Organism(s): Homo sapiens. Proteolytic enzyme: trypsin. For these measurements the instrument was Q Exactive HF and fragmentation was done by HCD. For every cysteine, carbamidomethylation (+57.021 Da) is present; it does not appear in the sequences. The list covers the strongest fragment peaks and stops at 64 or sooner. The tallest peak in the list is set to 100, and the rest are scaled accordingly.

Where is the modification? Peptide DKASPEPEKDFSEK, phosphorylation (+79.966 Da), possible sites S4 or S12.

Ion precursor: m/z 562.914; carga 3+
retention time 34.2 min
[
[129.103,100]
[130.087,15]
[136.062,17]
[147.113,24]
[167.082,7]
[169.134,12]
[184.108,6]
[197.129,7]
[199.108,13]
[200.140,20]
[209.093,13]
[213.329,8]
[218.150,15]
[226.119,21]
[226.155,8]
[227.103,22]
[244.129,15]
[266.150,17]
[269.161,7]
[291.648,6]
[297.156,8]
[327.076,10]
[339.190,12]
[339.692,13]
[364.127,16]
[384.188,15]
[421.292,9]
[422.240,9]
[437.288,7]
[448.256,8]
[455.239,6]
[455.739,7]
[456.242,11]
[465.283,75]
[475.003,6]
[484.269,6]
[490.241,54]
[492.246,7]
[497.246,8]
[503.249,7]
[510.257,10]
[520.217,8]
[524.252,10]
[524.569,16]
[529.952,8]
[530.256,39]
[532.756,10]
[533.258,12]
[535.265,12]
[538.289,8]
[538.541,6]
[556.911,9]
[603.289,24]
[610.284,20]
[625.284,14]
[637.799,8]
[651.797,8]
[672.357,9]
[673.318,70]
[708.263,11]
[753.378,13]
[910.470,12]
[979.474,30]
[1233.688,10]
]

DKAS(ph)PEPEKDFSEK, with S4 as the site. Checked against y8^2+ at 490.241, y10^2+ at 603.289 and y8 at 979.474: S4 fits, no fit for S12.

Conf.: 0.99
What each peak is: [(147.113, "y1"), (510.257, "y4"), (625.284, "y5"), (753.378, "y6"), (979.474, "y8"), (490.241, "y8^2+"), (603.289, "y10^2+"), (524.569, "y13^3+"), (244.129, "b2"), (708.263, "b6"), (129.103, "y1-18"), (130.087, "y1-17"), (492.246, "y4-18"), (637.799, "y11-98^2+"), (673.318, "y12-98^2+"), (226.119, "b2-18"), (227.103, "b2-17"), (297.156, "b3-18"), (384.188, "b4-98"), (610.284, "b6-98"), (530.256, "prec-98^3+"), (556.911, "prec-18^3+"), (200.140, "internal-KA")]